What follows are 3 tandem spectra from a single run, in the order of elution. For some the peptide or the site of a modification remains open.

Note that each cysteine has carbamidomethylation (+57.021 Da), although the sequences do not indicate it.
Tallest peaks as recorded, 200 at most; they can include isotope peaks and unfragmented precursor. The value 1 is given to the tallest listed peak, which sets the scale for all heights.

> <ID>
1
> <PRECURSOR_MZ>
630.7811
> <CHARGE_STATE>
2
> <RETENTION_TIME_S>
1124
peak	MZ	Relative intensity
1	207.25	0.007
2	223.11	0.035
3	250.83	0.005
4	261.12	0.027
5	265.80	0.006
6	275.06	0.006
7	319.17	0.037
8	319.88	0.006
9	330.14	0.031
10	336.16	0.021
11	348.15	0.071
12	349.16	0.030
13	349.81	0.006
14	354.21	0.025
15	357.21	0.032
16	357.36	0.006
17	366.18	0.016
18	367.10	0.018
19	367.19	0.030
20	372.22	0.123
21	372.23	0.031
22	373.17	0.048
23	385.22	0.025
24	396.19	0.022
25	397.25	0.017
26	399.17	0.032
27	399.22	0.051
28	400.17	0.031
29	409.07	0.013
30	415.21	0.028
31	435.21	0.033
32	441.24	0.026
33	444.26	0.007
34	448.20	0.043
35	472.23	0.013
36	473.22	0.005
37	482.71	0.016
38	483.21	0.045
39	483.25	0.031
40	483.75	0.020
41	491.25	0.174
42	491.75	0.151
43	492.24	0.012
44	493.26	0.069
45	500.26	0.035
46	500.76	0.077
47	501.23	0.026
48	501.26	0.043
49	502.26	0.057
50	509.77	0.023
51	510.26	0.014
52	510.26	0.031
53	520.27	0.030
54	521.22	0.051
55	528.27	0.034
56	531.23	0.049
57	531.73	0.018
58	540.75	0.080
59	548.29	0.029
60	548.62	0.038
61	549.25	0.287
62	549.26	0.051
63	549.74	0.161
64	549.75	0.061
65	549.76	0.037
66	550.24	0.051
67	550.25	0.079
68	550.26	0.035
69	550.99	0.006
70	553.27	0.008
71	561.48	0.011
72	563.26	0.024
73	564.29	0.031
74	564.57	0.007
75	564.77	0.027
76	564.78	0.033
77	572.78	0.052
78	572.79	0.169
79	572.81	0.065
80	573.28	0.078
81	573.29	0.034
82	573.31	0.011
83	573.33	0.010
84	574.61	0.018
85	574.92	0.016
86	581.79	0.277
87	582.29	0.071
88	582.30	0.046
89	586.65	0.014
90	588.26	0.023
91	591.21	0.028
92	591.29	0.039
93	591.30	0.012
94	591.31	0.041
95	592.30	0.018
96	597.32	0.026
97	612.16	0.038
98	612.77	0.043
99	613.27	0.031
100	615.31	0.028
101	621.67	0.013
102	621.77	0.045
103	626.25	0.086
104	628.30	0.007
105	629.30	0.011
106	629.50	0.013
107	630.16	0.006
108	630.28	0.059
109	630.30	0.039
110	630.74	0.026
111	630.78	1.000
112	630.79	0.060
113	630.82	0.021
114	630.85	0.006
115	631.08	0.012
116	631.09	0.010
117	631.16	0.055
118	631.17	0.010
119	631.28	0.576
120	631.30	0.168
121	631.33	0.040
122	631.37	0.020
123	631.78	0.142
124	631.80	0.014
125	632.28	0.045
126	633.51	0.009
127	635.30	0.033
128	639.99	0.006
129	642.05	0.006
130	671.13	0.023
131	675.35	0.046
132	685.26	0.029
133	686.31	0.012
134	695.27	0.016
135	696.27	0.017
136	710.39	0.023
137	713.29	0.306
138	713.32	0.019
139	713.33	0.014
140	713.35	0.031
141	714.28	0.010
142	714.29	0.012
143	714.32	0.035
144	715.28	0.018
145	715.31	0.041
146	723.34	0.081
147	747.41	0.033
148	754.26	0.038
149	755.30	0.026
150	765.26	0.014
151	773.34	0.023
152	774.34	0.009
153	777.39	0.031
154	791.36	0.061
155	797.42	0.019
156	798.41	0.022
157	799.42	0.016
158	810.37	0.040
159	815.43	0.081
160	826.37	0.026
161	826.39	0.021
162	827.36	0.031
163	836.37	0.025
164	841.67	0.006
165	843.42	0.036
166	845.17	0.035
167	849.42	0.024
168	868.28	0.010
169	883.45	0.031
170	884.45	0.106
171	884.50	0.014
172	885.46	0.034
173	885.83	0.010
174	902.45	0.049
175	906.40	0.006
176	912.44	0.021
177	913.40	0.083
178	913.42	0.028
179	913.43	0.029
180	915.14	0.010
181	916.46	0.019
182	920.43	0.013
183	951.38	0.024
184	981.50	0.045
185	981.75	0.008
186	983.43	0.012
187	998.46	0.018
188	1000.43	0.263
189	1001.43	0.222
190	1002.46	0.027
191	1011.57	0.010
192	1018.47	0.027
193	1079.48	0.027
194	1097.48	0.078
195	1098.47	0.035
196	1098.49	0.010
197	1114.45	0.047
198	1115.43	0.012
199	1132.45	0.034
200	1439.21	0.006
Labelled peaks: y3 at 372.22; y5 at 626.25; y6 at 713.29; y7 at 826.37; y8 at 913.40; y9 at 1000.43; y10 at 1097.48; y10 2+ at 549.25; b2 at 261.12; b6 at 635.30; b10 at 1114.45; y3-H2O at 354.21; y4-H3PO4 at 441.24; y4-H2O at 521.22; y5-H3PO4 at 528.27; y6-H3PO4 at 615.31; y6-H2O at 695.27; y6-NH3 at 696.27; y6-H2O 2+ at 348.15; y8-H3PO4 at 815.43; y8-H2O 2+ at 448.20; y9-H3PO4 at 902.45; y10-H2O at 1079.48; y10-H3PO4 2+ at 500.26; b3-H2O at 330.14; b8-H3PO4 at 791.36; parent-H3PO4 2+ at 581.79; parent-H2O 2+ at 621.77; parent 2+ at 630.78; y10 2+ isotope at 549.75; y10 2+ 2nd isotope at 550.25; parent-H3PO4 2+ isotope at 582.29; y9 isotope at 1001.43; y10 isotope at 1098.47
Candidate: YPSSISSS[Phospho]PQK 85%; YPSSISS[Phospho]SPQK 10%

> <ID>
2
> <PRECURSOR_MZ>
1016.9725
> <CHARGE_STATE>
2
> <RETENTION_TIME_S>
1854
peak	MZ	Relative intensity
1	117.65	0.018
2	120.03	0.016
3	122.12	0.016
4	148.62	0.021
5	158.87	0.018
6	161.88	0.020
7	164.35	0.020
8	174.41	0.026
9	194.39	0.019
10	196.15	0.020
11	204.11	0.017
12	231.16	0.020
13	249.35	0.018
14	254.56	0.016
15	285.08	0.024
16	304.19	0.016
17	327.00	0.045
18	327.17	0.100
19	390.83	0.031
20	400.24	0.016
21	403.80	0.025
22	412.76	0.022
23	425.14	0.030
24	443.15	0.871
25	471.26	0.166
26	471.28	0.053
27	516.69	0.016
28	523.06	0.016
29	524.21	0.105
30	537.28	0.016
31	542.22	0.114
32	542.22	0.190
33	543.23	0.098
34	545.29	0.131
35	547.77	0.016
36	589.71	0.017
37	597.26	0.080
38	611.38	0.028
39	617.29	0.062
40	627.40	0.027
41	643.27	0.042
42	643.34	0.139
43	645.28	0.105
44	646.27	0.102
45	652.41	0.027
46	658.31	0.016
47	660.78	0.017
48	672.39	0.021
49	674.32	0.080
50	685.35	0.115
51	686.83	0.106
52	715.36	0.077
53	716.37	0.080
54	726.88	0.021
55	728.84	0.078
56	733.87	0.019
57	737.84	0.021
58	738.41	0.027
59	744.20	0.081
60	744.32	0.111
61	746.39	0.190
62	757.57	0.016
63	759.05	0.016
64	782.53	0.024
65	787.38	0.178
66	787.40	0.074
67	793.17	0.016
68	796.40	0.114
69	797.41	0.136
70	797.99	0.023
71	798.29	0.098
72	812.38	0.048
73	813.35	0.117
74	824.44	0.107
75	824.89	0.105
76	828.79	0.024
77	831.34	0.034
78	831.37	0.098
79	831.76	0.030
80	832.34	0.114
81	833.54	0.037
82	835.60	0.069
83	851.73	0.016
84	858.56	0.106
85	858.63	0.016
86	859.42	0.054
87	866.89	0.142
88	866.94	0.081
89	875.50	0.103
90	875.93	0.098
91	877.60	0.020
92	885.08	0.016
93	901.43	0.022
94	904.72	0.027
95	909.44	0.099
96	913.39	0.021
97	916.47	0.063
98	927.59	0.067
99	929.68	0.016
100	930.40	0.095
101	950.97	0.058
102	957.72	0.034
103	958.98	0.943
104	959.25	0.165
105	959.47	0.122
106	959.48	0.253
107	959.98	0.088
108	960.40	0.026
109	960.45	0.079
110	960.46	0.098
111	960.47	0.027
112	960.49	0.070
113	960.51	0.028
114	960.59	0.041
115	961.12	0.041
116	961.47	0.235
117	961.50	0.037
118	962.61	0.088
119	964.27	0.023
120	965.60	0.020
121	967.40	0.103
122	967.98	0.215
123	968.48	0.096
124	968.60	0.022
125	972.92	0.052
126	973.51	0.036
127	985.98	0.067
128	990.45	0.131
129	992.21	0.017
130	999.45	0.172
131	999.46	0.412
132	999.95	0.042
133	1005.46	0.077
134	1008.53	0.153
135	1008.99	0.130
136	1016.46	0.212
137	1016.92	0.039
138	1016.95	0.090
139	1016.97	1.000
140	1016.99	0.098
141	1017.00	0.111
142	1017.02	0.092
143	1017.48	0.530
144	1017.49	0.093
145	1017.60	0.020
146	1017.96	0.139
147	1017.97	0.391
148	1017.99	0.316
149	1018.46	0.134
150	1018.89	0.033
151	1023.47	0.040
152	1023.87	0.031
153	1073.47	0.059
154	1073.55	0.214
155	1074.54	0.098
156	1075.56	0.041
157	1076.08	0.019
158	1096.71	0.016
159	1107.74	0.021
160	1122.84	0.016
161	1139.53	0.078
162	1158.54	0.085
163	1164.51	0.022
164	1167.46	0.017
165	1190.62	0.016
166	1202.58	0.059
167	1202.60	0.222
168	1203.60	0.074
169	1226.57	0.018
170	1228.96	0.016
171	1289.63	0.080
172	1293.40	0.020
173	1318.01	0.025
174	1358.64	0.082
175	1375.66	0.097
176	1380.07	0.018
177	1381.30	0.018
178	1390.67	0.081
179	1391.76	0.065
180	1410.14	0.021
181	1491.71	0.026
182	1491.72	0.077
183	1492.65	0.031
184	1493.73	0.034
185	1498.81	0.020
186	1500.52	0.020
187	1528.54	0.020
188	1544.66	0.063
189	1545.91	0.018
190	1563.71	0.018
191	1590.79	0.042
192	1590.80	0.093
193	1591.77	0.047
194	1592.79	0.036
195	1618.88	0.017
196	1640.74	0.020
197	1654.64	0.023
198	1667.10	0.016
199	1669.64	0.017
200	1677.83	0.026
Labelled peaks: y4 at 443.15; y5 at 542.22; y6 at 643.27; y7 at 744.32; y8 at 831.34; y9 at 960.40; y10 at 1073.47; b4 at 471.26; b6 at 643.34; b8 at 859.42; b9 at 960.45; b10 at 1073.55; b10 2+ at 537.28; b11 at 1202.60; b12 at 1289.63; b13 at 1390.67; b14 at 1491.72; b15 at 1590.79; y4-H2O at 425.14; y5-H2O at 524.21; y6-H3PO4 at 545.29; y8-H2O at 813.35; y15-H2O at 1544.66; y17-H3PO4 at 1677.83; b13-H2O 2+ at 686.83; b15-NH3 2+ at 787.38; b18-H3PO4 2+ at 909.44; parent-H3PO4 2+ at 967.98; parent 2+ at 1016.97; y5 isotope at 543.23; parent-H3PO4 2+ isotope at 968.48; b10 isotope at 1074.54; b11 isotope at 1203.60
Candidate: KENVATTDTLESTTVGT[Phospho]SV 55%; KENVATTDTLESTTVGTS[Phospho]V 45%

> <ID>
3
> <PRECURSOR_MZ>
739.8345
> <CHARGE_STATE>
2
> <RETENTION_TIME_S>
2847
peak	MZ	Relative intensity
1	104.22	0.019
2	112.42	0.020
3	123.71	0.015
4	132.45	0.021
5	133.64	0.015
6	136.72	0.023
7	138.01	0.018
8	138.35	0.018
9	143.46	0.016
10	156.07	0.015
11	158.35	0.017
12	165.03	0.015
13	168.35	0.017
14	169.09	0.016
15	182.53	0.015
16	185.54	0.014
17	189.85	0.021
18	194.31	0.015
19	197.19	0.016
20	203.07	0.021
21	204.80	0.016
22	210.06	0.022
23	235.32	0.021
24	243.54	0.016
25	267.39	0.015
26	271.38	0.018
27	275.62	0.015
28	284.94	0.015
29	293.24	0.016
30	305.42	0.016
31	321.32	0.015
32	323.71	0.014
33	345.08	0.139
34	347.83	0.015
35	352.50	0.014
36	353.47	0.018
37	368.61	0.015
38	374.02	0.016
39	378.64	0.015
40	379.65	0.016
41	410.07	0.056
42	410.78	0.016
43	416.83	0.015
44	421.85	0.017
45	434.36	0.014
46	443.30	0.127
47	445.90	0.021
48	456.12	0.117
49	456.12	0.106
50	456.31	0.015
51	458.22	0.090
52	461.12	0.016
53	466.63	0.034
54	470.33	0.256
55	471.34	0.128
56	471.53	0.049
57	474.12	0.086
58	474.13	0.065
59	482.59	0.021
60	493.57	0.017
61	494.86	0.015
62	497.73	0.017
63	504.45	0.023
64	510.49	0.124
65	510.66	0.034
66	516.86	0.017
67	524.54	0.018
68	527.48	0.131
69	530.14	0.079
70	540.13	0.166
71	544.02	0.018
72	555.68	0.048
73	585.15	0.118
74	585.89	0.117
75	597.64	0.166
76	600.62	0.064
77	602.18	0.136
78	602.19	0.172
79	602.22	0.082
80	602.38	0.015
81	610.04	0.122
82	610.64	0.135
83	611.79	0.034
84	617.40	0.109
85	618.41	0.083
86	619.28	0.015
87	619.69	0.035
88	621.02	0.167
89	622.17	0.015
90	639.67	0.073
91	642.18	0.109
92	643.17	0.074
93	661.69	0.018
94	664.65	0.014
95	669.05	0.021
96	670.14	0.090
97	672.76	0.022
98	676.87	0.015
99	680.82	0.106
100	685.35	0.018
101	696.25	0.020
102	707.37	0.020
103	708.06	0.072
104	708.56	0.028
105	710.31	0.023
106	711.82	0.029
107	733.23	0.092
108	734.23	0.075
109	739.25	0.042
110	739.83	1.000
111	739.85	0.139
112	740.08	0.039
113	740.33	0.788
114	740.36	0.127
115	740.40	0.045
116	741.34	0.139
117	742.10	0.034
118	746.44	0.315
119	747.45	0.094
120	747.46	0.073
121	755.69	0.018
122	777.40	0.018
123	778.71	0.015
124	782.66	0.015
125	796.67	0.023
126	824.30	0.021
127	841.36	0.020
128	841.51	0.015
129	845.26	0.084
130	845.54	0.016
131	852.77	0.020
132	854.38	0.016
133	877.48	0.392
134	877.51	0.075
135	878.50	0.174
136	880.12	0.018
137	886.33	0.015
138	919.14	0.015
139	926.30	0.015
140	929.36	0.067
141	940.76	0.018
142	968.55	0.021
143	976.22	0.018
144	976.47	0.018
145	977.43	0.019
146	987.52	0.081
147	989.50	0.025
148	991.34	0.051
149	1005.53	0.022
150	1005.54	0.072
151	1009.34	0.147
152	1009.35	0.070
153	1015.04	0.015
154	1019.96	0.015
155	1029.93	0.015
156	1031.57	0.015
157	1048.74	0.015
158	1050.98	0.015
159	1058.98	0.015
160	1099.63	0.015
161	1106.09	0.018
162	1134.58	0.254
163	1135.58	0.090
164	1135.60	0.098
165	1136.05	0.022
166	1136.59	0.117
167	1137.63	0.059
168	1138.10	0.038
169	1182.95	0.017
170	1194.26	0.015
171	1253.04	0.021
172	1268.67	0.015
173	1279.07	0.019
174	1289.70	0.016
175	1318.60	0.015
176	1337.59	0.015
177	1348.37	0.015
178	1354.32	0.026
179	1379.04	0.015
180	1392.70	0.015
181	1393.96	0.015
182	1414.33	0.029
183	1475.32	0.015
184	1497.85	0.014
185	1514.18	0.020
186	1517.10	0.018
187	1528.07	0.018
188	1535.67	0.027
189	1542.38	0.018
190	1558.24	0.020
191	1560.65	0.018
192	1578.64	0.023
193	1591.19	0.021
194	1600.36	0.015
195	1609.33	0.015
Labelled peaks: y4 at 470.33; y5 at 617.40; y6 at 746.44; y7 at 877.48; y8 at 1005.54; y9 at 1134.58; b2 at 345.08; b3 at 474.12; b4 at 602.19; b5 at 733.23; b7 at 1009.34; y8-H2O at 987.52; b3-H2O at 456.12; b4-NH3 at 585.15; parent 2+ at 739.83; y5 isotope at 618.41; b5 isotope at 734.23; parent 2+ isotope at 740.33; y6 isotope at 747.45; y9 isotope at 1135.58; y9 2nd isotope at 1136.59
Candidate: TY[Phospho]EQMEFPLLK 99%

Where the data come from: This sample is of Homo sapiens origin. Experimental condition: strain: HEK293T; material: cell lysate; extract: TiO2 phosphopeptide enrichment. The protease here was trypsin.